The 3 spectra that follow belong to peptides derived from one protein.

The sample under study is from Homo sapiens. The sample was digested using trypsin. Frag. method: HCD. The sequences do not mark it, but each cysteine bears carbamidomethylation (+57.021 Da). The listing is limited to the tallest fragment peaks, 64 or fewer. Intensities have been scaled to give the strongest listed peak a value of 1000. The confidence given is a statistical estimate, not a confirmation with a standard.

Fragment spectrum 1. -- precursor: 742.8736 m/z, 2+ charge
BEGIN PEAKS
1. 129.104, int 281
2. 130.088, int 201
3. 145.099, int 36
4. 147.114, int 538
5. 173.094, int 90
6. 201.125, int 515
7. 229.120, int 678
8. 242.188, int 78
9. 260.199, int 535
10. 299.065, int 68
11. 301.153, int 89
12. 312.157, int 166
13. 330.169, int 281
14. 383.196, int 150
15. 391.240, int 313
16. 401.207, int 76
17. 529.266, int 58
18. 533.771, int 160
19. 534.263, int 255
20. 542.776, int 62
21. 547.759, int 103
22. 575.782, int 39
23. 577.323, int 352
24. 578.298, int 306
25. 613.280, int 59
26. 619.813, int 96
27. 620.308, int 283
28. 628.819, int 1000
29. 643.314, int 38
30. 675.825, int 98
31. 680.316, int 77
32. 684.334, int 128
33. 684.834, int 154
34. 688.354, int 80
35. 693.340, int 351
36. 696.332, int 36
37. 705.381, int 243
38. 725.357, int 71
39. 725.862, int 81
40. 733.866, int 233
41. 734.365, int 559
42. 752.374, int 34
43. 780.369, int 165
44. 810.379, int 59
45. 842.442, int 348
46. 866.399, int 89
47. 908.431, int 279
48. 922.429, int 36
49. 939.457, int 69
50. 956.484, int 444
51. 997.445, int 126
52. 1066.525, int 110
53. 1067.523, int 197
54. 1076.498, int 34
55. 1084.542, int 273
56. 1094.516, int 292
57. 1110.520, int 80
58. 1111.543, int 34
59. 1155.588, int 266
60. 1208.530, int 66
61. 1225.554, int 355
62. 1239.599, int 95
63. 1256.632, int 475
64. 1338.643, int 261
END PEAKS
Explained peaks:
mz,ion
147.114,y(1) +K
260.199,y(2) +L
391.240,y(3) +M
577.323,y(4) +W
705.381,y(5) +Q
842.442,y(6) +H
956.484,y(7) +N
1084.542,y(8) +Q
542.776,y(8)++
1155.588,y(9) +A
578.298,y(9)++
1256.632,y(10) +T
628.819,y(10)++
693.340,y(11)++ +E
229.120,b(2) +VE
330.169,b(3) +T
401.207,b(4) +A
529.266,b(5) +Q
643.314,b(6) +N
780.369,b(7) +H
908.431,b(8) +Q
1094.516,b(9) +W
547.759,b(9)++
1225.554,b(10) +M
613.280,b(10)++
1338.643,b(11) +L
129.104,y(1)-H2O
130.088,y(1)-NH3
242.188,y(2)-H2O
688.354,y(5)-NH3
939.457,y(7)-NH3
1067.523,y(8)-NH3
534.263,y(8)-NH3++
1239.599,y(10)-NH3
619.813,y(10)-H2O++
620.308,y(10)-NH3++
684.334,y(11)-H2O++
684.834,y(11)-NH3++
312.157,b(3)-H2O
383.196,b(4)-H2O
1076.498,b(9)-H2O
1208.530,b(10)-NH3
201.125,a(2)
752.374,a(7)
733.866,prec-H2O++
734.365,prec-NH3++
145.099,internal-TA-CO
173.094,internal-TA
301.153,internal-TAQ
Putative peptide: VETAQNHQWMLK [near certain, 99%]

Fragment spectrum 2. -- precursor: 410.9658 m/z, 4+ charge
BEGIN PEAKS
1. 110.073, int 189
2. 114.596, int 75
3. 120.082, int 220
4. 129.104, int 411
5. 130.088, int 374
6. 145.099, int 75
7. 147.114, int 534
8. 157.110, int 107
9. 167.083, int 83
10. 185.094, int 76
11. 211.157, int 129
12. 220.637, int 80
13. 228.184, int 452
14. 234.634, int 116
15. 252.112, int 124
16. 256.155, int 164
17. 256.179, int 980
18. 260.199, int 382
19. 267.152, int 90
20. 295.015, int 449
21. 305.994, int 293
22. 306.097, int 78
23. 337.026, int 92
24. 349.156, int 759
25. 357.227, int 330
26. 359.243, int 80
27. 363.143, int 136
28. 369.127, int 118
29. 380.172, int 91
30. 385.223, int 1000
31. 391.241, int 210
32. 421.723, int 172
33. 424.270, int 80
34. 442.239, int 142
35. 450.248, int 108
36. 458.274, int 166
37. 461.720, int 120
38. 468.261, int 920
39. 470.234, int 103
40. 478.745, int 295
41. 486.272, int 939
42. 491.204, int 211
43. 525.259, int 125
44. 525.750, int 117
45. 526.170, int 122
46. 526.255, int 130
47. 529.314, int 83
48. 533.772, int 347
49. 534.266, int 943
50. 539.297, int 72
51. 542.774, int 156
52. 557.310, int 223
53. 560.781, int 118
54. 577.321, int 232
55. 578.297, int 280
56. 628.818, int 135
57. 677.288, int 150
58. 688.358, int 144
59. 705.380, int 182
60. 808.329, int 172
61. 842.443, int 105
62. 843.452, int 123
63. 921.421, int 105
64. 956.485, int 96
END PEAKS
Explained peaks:
mz,ion
147.114,y(1) +K
260.199,y(2) +L
391.241,y(3) +M
577.321,y(4) +W
705.380,y(5) +Q
842.443,y(6) +H
421.723,y(6)++
956.485,y(7) +N
478.745,y(7)++
542.774,y(8)++ +Q
578.297,y(9)++ +A
628.818,y(10)++ +T
256.179,b(2) +RV
385.223,b(3) +E
486.272,b(4) +T
557.310,b(5) +A
129.104,y(1)-H2O
130.088,y(1)-NH3
688.358,y(5)-NH3
470.234,y(7)-NH3++
534.266,y(8)-NH3++
120.082,b(2)-NH3++
468.261,b(4)-H2O
234.634,b(4)-H2O++
539.297,b(5)-H2O
228.184,a(2)
357.227,a(3)
458.274,a(4)
529.314,a(5)
252.112,internal-NH
380.172,internal-QNH
110.073,Imm-H
Putative peptide: RVETAQNHQWMLK [near certain, 99%]

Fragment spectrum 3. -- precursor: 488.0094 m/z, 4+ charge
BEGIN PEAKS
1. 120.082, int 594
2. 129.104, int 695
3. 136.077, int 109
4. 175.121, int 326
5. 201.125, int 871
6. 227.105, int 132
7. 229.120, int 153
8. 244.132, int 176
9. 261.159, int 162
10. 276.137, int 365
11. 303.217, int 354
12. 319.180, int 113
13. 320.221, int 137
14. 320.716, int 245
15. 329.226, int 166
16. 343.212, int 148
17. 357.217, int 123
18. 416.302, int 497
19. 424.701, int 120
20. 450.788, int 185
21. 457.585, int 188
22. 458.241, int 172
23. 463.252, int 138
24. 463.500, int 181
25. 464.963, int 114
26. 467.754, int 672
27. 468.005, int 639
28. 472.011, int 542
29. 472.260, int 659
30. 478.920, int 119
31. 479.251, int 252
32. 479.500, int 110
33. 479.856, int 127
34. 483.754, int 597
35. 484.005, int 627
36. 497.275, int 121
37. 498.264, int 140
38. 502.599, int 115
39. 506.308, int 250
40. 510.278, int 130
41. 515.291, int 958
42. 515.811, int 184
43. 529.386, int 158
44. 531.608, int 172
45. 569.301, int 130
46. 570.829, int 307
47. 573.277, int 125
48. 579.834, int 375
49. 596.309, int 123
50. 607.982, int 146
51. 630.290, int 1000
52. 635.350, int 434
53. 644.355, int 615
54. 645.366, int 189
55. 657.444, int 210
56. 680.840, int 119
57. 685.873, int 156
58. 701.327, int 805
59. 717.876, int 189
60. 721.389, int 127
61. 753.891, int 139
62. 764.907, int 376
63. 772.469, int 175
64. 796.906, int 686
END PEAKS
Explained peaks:
mz,ion
175.121,y(1) +R
303.217,y(2) +K
416.302,y(3) +I
529.386,y(4) +L
657.444,y(5) +Q
329.226,y(5)++
772.469,y(6) +D
450.788,y(7)++ +K
579.834,y(9)++ +EE
644.355,y(10)++ +E
717.876,y(11)++ +M[Oxidation]
478.920,y(11)+++
502.599,y(12)+++ +A
796.906,y(13)++ +S
531.608,y(13)+++
569.301,y(14)+++ +I
244.132,b(2) +KD
357.217,b(3) +I
515.291,b(5) +SA
320.716,y(5)-NH3++
506.308,y(8)-H2O++
570.829,y(9)-H2O++
635.350,y(10)-H2O++
685.873,y(11)-CH4SO++
764.907,y(13)-CH4SO++
227.105,b(2)-NH3
497.275,b(5)-H2O
498.264,b(5)-NH3
472.011,prec-CH4SO++++
483.754,prec-NH3++++
201.125,internal-IS
229.120,internal-DI
472.260,prec-CH4SO++++ isotope
484.005,prec-NH3++++ isotope
Putative peptide: KDISAM[Oxidation]EEEKDQLIKR [near certain, 99%]

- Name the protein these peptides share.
  Intraflagellar transport protein 81 homolog (IFT81, Q8WYA0).

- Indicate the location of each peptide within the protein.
  KDISAMEEEKDQLIKR (173-188), RVETAQNHQWMLK (195-207), VETAQNHQWMLK (196-207).

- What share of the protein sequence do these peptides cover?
  4% of the sequence (29 out of 676 residues).